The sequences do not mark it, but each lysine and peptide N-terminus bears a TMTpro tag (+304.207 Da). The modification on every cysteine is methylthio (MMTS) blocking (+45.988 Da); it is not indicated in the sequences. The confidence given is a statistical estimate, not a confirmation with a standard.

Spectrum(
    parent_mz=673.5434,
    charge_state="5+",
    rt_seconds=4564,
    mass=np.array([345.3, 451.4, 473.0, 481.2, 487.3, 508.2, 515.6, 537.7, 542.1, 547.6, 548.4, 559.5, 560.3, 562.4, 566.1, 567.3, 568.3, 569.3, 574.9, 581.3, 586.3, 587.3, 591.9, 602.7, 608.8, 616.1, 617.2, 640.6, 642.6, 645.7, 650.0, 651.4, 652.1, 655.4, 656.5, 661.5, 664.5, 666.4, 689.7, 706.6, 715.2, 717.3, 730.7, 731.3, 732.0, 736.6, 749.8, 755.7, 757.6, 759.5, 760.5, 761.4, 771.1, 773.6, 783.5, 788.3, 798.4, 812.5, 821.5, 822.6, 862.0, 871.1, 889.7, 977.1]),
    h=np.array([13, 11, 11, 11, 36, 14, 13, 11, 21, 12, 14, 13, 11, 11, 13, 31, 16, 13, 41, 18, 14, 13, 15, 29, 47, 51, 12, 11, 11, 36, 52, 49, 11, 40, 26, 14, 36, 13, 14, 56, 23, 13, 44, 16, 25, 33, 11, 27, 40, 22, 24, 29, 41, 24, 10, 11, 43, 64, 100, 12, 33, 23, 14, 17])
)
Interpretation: VHSPSGALEECYVTEIDQDKYAVR (prob. 90%)
Calculated mass: 3362.6772 Da
Mass error: +1.0 ppm
Explained intensity: 27%
Bond coverage: 7 of 23
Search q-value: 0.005
From protein: Filamin-A (FLNA, P21333)
Species: Homo sapiens
Precursor neutral mass: 3362.681 Da
Residues the ladder does not order: V1-E9, E10-Y12, T14-E15, D17-K20, A22-R24
Annotated peaks:
345.3 y(3)
508.2 y(4)
650.0 y(8)(2+)
706.6 y(9)(2+)
821.5 y(11)(2+)
871.1 y(12)(2+)
591.9 b(9)(2+)
862.0 b(13)(2+)
977.1 b(15)(2+)
771.1 y(10)(2+) or y(16)(3+)
812.5 b(5) or b(12)(2+)

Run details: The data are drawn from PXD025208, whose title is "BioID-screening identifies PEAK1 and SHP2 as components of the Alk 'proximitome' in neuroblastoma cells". Sample organism: Homo sapiens. Proteolysis: trypsin. Run on Orbitrap Fusion Lumos, fragmented with CID. Low-resolution MS/MS; allow 0.5 m/z on fragment masses.